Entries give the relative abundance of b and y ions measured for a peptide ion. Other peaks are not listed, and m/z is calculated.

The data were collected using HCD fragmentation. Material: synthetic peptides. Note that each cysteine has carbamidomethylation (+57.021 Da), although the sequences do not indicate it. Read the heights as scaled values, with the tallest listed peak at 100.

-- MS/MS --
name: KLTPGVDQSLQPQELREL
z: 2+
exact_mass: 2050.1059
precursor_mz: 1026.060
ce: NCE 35
    Peak m/z     Relative   Annotation
    242.1863         16.5           b2
    343.2340         27.5           b3
    417.2456         11.3           y3
    440.2867          0.7           b4
    497.3082          0.8           b5
    530.3297         27.5           y4
    596.3766          3.3           b6
    659.3723          8.0           y5
    711.4036          6.0           b7
    787.4308          4.1           y6
    839.4622          1.0           b8
    854.9468         20.9       y15^2+
    884.4836        100.0           y7
    905.4707          7.0       y16^2+
    960.5129          1.2       b17^2+
   1012.5422         23.0           y8
   1039.5782          1.2          b10
   1125.6262         14.8           y9
   1167.6368          4.4          b11
   1212.6583         21.1          y10
   1340.7168         21.0          y11
   1455.7438         10.2          y12
   1611.8336          1.3          y14
   1708.8865          1.1          y15

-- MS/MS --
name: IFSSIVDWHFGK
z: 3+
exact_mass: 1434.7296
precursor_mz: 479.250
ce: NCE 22
    Peak m/z     Relative   Annotation
    147.1128          3.3           y1
    204.1343          3.1           y2
    261.1598         25.1           b2
    337.6741          2.9        y5^2+
    351.2027          3.0           y3
    444.7218          3.4        y7^2+
    501.2638          4.0        y8^2+
    544.7798          9.9        y9^2+
    588.2958        100.0       y10^2+
    661.8300         52.0       y11^2+
    789.3679         18.4           y6
    888.4363         16.9           y7

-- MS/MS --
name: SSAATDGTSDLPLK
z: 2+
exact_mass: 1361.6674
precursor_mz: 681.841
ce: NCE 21
    Peak m/z     Relative   Annotation
    147.1128         20.0           y1
    175.0713         14.1           b2
    246.1084         48.1           b3
    260.1969          4.1           y2
    317.1456         70.8           b4
    357.2496        100.0           y3
    418.1932         32.0           b5
    470.3337         16.0           y4
    533.2202         28.6           b6
    559.2904         13.1       y11^2+
    585.3607          8.1           y5
    594.8090         35.3       y12^2+
    638.3250          5.0       y13^2+
    672.3926         27.4           y6
    691.2893         12.1           b8
    773.4404         13.0           y7
    830.4618         46.3           y8
    893.3483          6.3          b10
    945.4888         68.5           y9
   1006.4324         24.0          b11
   1046.5364         74.4          y10
   1117.5735         29.1          y11
   1188.6107          8.9          y12
   1216.5692          4.8          b13

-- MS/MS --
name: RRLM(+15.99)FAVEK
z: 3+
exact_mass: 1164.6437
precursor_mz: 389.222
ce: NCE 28
    Peak m/z     Relative   Annotation
    147.1128         50.6           y1
    157.1084          2.2        b2^2+
    276.1554          9.2           y2
    287.1681          2.3        b4^2+
    297.1683          0.5        y5^2+
    313.2095          1.4           b2
    360.7023         11.4        b5^2+
    375.2238          6.7           y3
    396.2209         71.3        b6^2+
    445.7551         86.4        b7^2+
    446.2609         38.2           y4
    510.2764        100.0        b8^2+
    593.3293          5.0           y5
    791.4345          3.4           b6
    890.5029          1.0           b7

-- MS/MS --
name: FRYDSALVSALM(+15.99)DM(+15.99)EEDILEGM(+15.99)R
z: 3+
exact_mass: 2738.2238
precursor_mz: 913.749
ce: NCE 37
    Peak m/z     Relative   Annotation
    175.1190         26.2           y1
    304.1768         12.7           b2
    379.1758         39.3           y3
    508.2184         38.3           y4
    582.2671         30.5           b4
    621.3025         34.3           y5
    669.2991         14.8           b5
    734.3865         12.5           y6
    740.3362         82.2           b6
    849.4135         11.2           y7
    853.4203        100.0           b7
    952.4887         59.0           b8
    978.4561         10.1           y8
   1039.5208         25.9           b9
   1110.5579         63.0          b10
   1223.6418         25.2          b11

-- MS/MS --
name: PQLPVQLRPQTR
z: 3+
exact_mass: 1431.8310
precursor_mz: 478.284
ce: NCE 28
    Peak m/z     Relative   Annotation
    175.1190          2.9           y1
    226.1186         36.6           b2
    339.2027         12.4           b3
    449.7645          1.4        y7^2+
    499.2987          1.7        y8^2+
    501.2780          2.8           y4
    535.3239          0.7           b5
    547.8251         97.8        y9^2+
    604.3671        100.0       y10^2+
    668.3964         55.5       y11^2+

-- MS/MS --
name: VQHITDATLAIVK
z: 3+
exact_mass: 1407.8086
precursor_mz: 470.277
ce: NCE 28
    Peak m/z     Relative   Annotation
    147.1128         22.3           y1
    215.6548          1.2        y4^2+
    228.1343          8.3           b2
    239.6423          1.0        b4^2+
    246.1812         37.4           y2
    272.1969         10.9        y5^2+
    290.1661          8.8        b5^2+
    322.7207          8.3        y6^2+
    347.6796         22.3        b6^2+
    358.2393          1.4        y7^2+
    359.2653         25.1           y3
    365.1932         28.6           b3
    383.1981          9.3        b7^2+
    430.3024        100.0           y4
    433.7220          8.0        b8^2+
    478.2773         16.6           b4
    490.2640          3.5        b9^2+
    525.7825          2.0       b10^2+
    543.3865         75.2           y5
    579.3250          7.4           b5
    591.3481          6.4       y11^2+
    644.4341         47.7           y6
    655.3774          3.1       y12^2+
    694.3519         22.8           b6
    715.4713         15.4           y7
    765.3890         28.2           b7
    830.4982         13.2           y8
    866.4366         16.3           b8
    931.5459          5.3           y9
    979.5208          0.9           b9
   1044.6299          2.0          y10
   1050.5579          3.0          b10
   1163.6418          0.4          b11

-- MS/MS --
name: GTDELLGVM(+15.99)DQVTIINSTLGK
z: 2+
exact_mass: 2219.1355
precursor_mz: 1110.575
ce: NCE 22
    Peak m/z     Relative   Annotation
    147.1128         24.9           y1
    204.1343         44.5           y2
    317.2183         23.4           y3
    403.1460         19.7           b4
    418.2660         15.6           y4
    505.2980         22.4           y5
    516.2300         61.4           b5
    619.3409        100.0           y6
    629.3141         81.8           b6
    686.3356         26.5           b7
    732.4250         74.2           y7
    785.4039         65.2           b8
    845.5091         21.9           y8
    852.9637          9.4       y16^2+
    932.4393         18.9           b9
    946.5568         50.5           y9
   1045.6252         13.1          y10
   1173.6837         11.9          y11
   1288.7107         19.8          y12
   1435.7461         34.4          y13
   1591.8359         26.9          y15

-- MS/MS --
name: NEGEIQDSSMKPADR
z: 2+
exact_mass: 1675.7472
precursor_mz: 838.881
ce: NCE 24
    Peak m/z     Relative   Annotation
    175.1190         23.6           y1
    244.0928          9.8           b2
    430.1569         32.4           b4
    458.2358        100.0           y4
    543.2409          8.7           b5
    567.7640          6.0       y10^2+
    586.3307          9.9           y5
    624.3061         17.3       y11^2+
    671.2995          5.3           b6
    717.3381         57.9       y13^2+
    781.8594         16.4       y14^2+
    786.3264         18.5           b7
    891.4353         32.8           y8
    960.3905          6.1           b9
   1006.4622         25.4           y9
   1091.4310          5.6          b10
   1134.5208         49.6          y10
   1219.5260         16.5          b11
   1247.6049         17.1          y11
   1502.6428          6.2          b14

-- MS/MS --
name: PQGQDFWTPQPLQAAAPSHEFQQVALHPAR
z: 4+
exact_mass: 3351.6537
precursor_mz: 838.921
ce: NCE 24
    Peak m/z     Relative   Annotation
    226.1186         35.5           b2
    343.2088          9.9           y3
    411.1987          7.4           b4
    480.2677          8.0           y4
    526.2256         12.2           b5
    539.6146          2.0       y14^3+
    563.2936          3.8       y15^3+
    586.9727          1.1       y16^3+
    593.3518          4.5           y5
    610.6517          1.5       y17^3+
    653.3379          9.4       y18^3+
    664.3889          9.0           y6
    673.2940         13.0           b6
    691.0326          1.5       y19^3+
    716.8759          1.3       y12^2+
    723.3835         74.7       y20^3+
    760.3918          3.4       y13^2+
    766.0697          1.2       y21^3+
    798.4206         84.7       y22^3+
    808.9182         49.1       y14^2+
    832.1031         14.1       y23^3+
    844.4368         24.7       y15^2+
    859.3734         24.8           b7
    879.9553         42.2       y16^2+
    891.5159          1.8           y8
    915.4739         54.5       y17^2+
    960.4210         51.7           b8
    979.5032         54.6       y18^2+
   1019.5745          1.3           y9
   1036.0453         11.6       y19^2+
   1043.1881          3.0       y28^3+
   1084.5717        100.0       y20^2+
   1148.6010          3.6       y21^2+
   1166.6429          2.1          y10
   1167.5505          6.1       b21^2+
   1185.5323         42.3          b10
   1197.1273         27.7       y22^2+
   1247.6511          2.0       y23^2+
   1395.6692          5.3          b12
   1616.8292          3.1          y14

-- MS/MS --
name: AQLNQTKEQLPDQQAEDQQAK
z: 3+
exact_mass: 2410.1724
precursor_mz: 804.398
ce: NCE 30
    Peak m/z     Relative   Annotation
    147.1128          9.0           y1
    200.1030        100.0           b2
    218.1499         12.1           y2
    313.1870         16.4           b3
    346.2085         10.0           y3
    427.2299          7.5           b4
    457.2405         16.1        b8^2+
    474.2671         18.6           y4
    521.2698         11.9        b9^2+
    577.8118          6.8       b10^2+
    589.2940         23.3           y5
    629.2889         70.7       y11^2+
    656.3362         10.0           b6
    685.8309          9.8       y12^2+
    718.3366         31.9           y6
    789.3737         61.8           y7
    878.4290         12.8       y15^2+
    913.4738         11.9           b8
    917.4323         20.8           y8
    928.9529          8.8       y16^2+
   1041.5323         34.7           b9
   1050.0037         15.3       y18^2+
   1106.5457         18.6       y19^2+
   1154.6165         38.3          b10
   1160.5178         13.0          y10
   1257.5706         91.6          y11
   1370.6547         11.7          y12